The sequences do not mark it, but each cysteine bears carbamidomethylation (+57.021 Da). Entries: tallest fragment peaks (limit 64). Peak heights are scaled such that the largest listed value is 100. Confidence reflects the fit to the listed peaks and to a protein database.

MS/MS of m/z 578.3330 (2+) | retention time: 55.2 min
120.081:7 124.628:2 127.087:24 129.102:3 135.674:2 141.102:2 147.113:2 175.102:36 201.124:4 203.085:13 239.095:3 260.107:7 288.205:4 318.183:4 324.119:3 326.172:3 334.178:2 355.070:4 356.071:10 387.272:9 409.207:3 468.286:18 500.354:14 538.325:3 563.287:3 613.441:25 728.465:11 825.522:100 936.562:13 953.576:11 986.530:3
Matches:
#1 AMQPDILVIR | 99%
Mods: none
Molecular formula: C51H90N14O14S
Mass error: +2.8 ppm
Share of listed intensity explained: 66%
Bond coverage: 7 of 9
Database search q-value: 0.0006
From protein: Aspartate carbamoyltransferase catalytic subunit (pyrB, Q577Z8)
Peptide ends: one end was not made by the enzyme
Residues the ladder does not order: A1-M2, I9-R10
Peak identities:
- 825.522: y7
- 613.441: y5
- 468.286: y8-H2O^2+
- 500.354: y4
- 936.562: y8-NH3
- 203.085: b2
- 953.576: y8
- 728.465: y6
- 387.272: y3
- 260.107: int(MQ)
- 288.205: y2
- 326.172: int(PDI)
- 538.325: int(PDILV)

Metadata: Source species: Brucella abortus. The sample: strain: 104-M; material: cells. Protein digestion was performed with trypsin. Data acquired on Q Exactive.